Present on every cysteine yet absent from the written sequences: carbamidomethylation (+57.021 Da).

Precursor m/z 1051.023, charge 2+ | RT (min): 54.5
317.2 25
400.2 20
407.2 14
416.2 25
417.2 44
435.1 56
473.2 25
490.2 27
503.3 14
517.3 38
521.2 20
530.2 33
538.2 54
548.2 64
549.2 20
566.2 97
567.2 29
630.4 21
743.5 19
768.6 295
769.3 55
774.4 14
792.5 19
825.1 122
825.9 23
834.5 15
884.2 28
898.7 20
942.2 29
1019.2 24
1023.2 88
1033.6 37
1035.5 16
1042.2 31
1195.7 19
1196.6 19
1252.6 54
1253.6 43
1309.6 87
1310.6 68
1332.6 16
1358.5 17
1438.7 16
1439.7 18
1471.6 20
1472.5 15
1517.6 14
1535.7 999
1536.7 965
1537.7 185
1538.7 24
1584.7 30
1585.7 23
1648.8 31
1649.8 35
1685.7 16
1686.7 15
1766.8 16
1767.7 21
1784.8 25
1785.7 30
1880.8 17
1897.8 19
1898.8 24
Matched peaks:
1535.7,y14+
1536.7,y14+ 13C
768.6,y14++
825.1,y15++
566.2,b5+
1309.6,y12+
1310.6,y12+ 13C
548.2,b5-H2O+
435.1,b4-H2O+
1252.6,y11+
538.2,a5+
1253.6,y11+ 13C
517.3,y5+
1649.8,y15+ 13C
1042.2,precursor-H2O++
1648.8,y15+
1584.7,b14+
1785.7,b16+ 13C
942.2,y17++
567.2,b5+ 13C
317.2,y3+
1784.8,b16+
416.2,y4+
1585.7,b14+ 13C
1767.7,b16-NH3+
630.4,y6+
1471.6,b13+
549.2,b5-H2O+ 13C
743.5,y7+
1685.7,b15+
1766.8,b16-H2O+
1686.7,b15+ 13C
1472.5,b13+ 13C
What it could be:
- MSSFLPEGGCYELLTVIGK [0.99]
Mods: only the fixed ones
Formula: C94H149N21O29S2
Calculated monoisotopic mass: 2100.0272 Da
Intensity explained: 79%
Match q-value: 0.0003
Precursor neutral mass: 2100.031 Da
Stretches of unproven order: M1-S2, S3-F4, P6-E7, G9-E12, I17-K19

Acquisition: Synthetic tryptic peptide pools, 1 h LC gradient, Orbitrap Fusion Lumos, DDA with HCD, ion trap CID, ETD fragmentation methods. Sample details: run type: standard; material: synthetic tryptic peptide pool. Ion dissociation was performed by CID. Fragment tolerance: 0.5 m/z. Material: synthetic peptides.